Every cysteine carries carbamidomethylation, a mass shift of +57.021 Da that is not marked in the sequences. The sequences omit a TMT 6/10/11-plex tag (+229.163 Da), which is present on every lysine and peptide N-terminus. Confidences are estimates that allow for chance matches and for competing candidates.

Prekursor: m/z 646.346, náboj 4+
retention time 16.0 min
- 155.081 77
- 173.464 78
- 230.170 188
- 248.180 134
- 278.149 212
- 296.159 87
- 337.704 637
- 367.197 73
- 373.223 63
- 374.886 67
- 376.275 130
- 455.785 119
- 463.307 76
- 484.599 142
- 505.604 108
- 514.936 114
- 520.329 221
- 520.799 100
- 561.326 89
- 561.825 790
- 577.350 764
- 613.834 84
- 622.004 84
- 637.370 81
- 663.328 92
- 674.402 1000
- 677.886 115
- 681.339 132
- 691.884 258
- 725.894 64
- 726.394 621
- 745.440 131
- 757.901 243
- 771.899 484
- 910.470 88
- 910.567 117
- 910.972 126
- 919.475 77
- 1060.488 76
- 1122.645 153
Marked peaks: 155.081 int PG; 230.170 intact tag; 278.149 int PPT-18; 296.159 int PPT; 337.704 y5^2; 367.197 int PPTA; 373.223 y6^2; 374.886 b5^3; 376.275 y1; 455.785 b3^2; 463.307 y2; 514.936 b8^3; 520.329 y3; 520.799 y9^2; 561.825 b5^2; 577.350 y4; 674.402 y5; 691.884 b7^2; 745.440 y6; 771.899 b8^2; 910.470 b11-18^2; 910.567 b3; 910.972 b11-18^2 iso1; 919.475 b11^2; 1122.645 b5
Proposed sequence: WKHPDPYCPPTAPGGSK (0.99)
Elemental formula: C110[13C]12H183N26[15N]3O30S
Monoisotopic mass: 2581.3720 Da
Bond coverage: 10 of 16
Protein: NADH dehydrogenase [ubiquinone] 1 beta subcomplex subunit 9 (CTHT_0048190, G0SAY0)
Protein positions: 65-81
Measured neutral mass: 2581.355 Da
Order taken from the database: W1-H3, P4-D5, P6-Y7, P9-T11

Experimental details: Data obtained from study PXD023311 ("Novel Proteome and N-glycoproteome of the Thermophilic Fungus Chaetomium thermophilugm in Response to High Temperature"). Derived from Thermochaetoides thermophila. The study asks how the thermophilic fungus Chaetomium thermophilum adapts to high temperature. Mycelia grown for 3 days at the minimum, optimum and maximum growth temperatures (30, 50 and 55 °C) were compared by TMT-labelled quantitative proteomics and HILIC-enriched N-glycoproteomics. Sample details: strain: CGMCC 3.17990; material: mycelium; medium: CCM medium; time: 3 days growth; temperature: 30, 50 and 55 °C mixed in one TMT set; fraction: 18. Digestion: trypsin. Precursors were fragmented using HCD; instrument: Q Exactive Plus.